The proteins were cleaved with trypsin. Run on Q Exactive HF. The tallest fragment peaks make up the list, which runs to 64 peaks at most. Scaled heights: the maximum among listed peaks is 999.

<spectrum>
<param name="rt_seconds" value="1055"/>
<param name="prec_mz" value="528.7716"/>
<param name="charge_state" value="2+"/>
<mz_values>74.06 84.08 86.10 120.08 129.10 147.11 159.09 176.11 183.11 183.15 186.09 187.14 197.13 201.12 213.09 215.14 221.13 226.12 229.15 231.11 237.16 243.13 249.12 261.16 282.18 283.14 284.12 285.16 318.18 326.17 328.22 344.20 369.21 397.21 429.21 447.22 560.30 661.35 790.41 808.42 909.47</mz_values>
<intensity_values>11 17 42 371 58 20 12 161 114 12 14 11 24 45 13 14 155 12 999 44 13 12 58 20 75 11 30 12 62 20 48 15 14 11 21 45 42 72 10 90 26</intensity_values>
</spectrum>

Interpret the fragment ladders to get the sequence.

For the precursor at m/z 528.7716 in charge state 2+, the neutral mass is 1055.529 Da.

y series, C-terminal residue first, counted from water plus a proton (19.018):
y1 147.11: +128.09 = K
y2 261.16: +114.05 = N
y3 318.18: +57.02 = G
y4 447.22: +129.04 = E
y5 560.30: +113.08 = L/I
y6 661.35: +101.05 = T
y7 808.42: +147.07 = F
y8 909.47: +101.05 = T
Remaining mass between the last y ion and MH+: 147.07 = F

Matched to FTFTLEGNK, 1055.529 Da calc. The ladders do not distinguish L from I.

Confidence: 0.99
Assignments:
120.08: immonium F
221.13: a2
808.42: y7
661.35: y6
318.18: y3
249.12: b2
129.10: y1-H2O
447.22: y4
231.11: b2-H2O
560.30: y5
86.10: immonium L/I
909.47: y8
429.21: y4-H2O
261.16: y2
147.11: y1
84.08: immonium K-NH3
74.06: immonium T
790.41: y7-H2O